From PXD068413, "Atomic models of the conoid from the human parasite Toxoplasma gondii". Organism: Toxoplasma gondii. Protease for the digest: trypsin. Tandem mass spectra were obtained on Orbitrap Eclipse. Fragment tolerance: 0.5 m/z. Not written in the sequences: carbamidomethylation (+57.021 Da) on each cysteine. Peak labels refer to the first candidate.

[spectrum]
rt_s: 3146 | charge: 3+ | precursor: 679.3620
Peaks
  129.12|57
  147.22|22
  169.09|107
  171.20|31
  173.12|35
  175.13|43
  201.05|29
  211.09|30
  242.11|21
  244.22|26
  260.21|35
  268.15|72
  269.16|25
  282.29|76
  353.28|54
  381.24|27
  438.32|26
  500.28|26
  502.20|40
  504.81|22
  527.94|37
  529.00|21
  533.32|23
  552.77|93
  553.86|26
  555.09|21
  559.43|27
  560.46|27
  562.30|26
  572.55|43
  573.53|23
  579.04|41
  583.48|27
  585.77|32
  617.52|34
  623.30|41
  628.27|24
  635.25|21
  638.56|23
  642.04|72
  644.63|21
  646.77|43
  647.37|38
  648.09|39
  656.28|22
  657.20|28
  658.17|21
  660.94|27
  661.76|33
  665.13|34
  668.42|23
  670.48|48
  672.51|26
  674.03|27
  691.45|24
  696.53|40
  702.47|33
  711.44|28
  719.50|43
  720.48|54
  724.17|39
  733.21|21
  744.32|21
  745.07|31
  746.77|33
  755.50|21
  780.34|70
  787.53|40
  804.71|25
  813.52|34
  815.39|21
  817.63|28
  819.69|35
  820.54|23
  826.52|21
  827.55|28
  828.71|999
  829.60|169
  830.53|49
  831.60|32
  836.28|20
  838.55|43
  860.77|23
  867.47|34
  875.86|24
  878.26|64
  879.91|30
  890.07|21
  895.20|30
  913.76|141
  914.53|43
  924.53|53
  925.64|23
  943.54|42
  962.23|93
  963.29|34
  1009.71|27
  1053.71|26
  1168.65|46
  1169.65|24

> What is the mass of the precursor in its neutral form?
The value is 2035.064 Da, the product of (m/z − 1.00728) and 3.

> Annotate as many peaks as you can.
y1	175.13
b2	211.09
b3	282.29
b4	381.24
y16^3+	552.77
y16^2+	828.71
b9	867.47
y18^2+	913.76
y19^2+	962.23

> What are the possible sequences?
- IPAVPAGTCDRPALGSQLGR	very strong

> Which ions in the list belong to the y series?
y1, y16, y18 and y19.

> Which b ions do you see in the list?
b2, b3, b4 and b9.

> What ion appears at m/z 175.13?
Assignment for m/z 175.13: y1, i.e. the last residue (R), charge 1+.

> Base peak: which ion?
The peak at m/z 828.71 comes from y16^2+, that is, the last 16 residues (PAGTCDRPALGSQLGR), charge 2+.